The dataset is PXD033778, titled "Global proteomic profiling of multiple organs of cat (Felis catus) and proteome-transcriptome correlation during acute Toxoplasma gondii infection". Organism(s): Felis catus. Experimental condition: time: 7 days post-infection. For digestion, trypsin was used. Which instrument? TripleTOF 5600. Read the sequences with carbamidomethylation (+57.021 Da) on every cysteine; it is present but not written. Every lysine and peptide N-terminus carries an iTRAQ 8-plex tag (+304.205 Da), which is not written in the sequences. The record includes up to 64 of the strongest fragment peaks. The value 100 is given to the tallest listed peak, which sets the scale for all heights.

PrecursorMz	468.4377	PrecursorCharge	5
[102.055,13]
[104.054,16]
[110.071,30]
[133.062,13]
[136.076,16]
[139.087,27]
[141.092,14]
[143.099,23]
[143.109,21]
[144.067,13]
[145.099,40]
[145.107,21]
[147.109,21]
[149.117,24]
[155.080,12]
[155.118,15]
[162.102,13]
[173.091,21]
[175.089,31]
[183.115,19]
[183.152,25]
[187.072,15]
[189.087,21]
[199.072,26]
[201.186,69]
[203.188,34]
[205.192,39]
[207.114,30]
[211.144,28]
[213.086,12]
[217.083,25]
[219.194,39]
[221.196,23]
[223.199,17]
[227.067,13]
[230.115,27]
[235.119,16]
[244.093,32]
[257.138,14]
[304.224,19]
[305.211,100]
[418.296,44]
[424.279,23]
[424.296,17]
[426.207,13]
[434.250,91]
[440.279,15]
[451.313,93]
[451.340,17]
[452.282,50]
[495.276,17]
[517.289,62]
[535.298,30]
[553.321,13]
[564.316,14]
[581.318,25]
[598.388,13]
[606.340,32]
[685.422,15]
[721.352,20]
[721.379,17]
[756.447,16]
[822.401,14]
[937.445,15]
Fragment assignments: whole tag (305.21), y1 (451.31), b1 (434.25), b2-H2O (517.29), b3 (606.34), b2 (535.30), b4 (721.38), y4 (756.45), Imm-M (104.05), y3 (685.42), b6 (937.45), b5 (822.40), y2 (598.39), Imm-E (102.06)
Suggested sequence: ETADTDTADQVMASFK
Reliability: 0.99
Molecular formula: C85[13C]14H160N24[15N]2O36S
Monoisotopic mass: 2337.1620 Da
Precursor mass error: -4.2 ppm
Explained intensity: 31%
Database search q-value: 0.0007
Protein: Actinin alpha 1 (ACTN1, A0ABI8ADT8)
Position in protein: 850-865
Taxon: Felis catus
Measured neutral mass: 2337.152 Da
Residues whose order the peaks leave open: T7-M12